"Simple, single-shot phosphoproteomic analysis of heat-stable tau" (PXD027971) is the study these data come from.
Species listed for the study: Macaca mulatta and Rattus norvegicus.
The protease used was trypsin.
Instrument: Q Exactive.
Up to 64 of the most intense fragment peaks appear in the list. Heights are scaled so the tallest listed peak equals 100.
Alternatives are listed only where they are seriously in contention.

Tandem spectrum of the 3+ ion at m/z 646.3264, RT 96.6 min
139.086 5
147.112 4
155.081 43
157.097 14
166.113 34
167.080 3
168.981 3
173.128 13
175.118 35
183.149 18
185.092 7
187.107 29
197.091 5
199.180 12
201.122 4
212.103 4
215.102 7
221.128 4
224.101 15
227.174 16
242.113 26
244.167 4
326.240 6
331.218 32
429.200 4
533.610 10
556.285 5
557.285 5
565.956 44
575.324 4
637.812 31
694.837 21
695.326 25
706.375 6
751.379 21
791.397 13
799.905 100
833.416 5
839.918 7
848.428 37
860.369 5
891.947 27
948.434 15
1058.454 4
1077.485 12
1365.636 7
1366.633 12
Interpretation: GPSPPLNGNILSC[Carbamidomethyl]SPDRR
Confidence: 0.90
Chemical formula: C80H133N27O27S | Precursor error: -0.6 ppm | Intensity explained: 73% | Backbone bonds with an ion: 8 of 17 | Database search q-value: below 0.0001 | Measured neutral mass: 1935.957 Da
Assignments:
b(2)	155.081
int PS-CO	157.097
y(2) 2+	166.113
int PS-H2O	167.080
int LS-CO	173.128
y(1)	175.118
int PS	185.092
int IL-CO	199.180
int LS	201.122
b(3)-H2O	224.101
int IL	227.174
b(3)	242.113
y(2)	331.218
y(15) 3+	565.956
y(11) 2+	637.812
y(12) 2+	694.837
y(13) 2+	751.379
y(14)-NH3 2+	791.397
y(14) 2+	799.905
y(15)-NH3 2+	839.918
y(15) 2+	848.428
y(7)-NH3	860.369
y(16) 2+	891.947